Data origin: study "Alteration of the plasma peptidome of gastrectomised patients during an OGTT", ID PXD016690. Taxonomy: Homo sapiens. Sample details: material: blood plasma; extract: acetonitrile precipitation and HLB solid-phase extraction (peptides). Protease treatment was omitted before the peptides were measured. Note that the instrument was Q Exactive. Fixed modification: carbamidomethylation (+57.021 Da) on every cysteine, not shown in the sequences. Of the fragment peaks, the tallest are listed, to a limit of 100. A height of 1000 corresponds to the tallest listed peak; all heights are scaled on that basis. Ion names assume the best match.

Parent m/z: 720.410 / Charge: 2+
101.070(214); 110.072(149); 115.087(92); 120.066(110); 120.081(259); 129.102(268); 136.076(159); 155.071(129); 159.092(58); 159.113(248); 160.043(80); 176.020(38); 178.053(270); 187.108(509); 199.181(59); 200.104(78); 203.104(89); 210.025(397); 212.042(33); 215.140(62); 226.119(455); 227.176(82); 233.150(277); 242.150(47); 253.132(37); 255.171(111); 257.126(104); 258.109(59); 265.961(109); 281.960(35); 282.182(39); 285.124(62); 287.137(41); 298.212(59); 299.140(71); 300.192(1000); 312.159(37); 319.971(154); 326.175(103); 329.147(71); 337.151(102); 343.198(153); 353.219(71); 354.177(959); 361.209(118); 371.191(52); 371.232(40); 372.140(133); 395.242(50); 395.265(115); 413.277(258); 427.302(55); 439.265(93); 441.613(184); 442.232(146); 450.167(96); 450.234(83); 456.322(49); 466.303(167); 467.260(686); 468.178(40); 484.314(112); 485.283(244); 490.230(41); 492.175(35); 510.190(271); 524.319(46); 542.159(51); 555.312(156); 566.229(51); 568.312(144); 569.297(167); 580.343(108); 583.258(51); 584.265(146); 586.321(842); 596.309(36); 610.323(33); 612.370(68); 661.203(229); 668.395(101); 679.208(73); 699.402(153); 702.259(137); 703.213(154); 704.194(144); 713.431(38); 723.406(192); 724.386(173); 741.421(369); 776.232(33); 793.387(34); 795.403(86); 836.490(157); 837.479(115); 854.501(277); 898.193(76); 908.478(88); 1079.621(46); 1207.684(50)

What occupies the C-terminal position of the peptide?
T, threonine.

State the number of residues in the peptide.
Length: 13 residues.

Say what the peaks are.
[(101.070, "immonium Q"), (120.066, "y1"), (159.113, "a2"), (187.108, "b2"), (215.140, "y2-H2O"), (233.150, "y2"), (282.182, "b3-H2O"), (298.212, "int. LLA"), (300.192, "b3"), (329.147, "int. AQE"), (343.198, "y3-H2O"), (354.177, "int. PQQ"), (361.209, "y3"), (371.191, "int. QEL"), (395.265, "b4-H2O"), (413.277, "b4"), (442.232, "int. LAQE"), (456.322, "a5"), (466.303, "b5-H2O"), (467.260, "int. LPQQ"), (484.314, "b5"), (568.312, "y5-H2O"), (569.297, "y5-NH3"), (586.321, "y5"), (612.370, "b6"), (699.402, "y6"), (723.406, "b7-H2O"), (724.386, "b7-NH3"), (741.421, "b7"), (836.490, "b8-H2O"), (837.479, "b8-NH3"), (854.501, "b8"), (1079.621, "b10"), (1207.684, "b11")]

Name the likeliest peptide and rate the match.
SVLLAQELPQQLT
Estimated confidence: confident
Also possible: none close

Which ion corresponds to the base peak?
Peak at m/z 300.192, assigned b3: the first 3 residues (SVL), charge 1+.

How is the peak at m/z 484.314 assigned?
m/z 484.314 represents b5, namely the first 5 residues (SVLLA), charge 1+.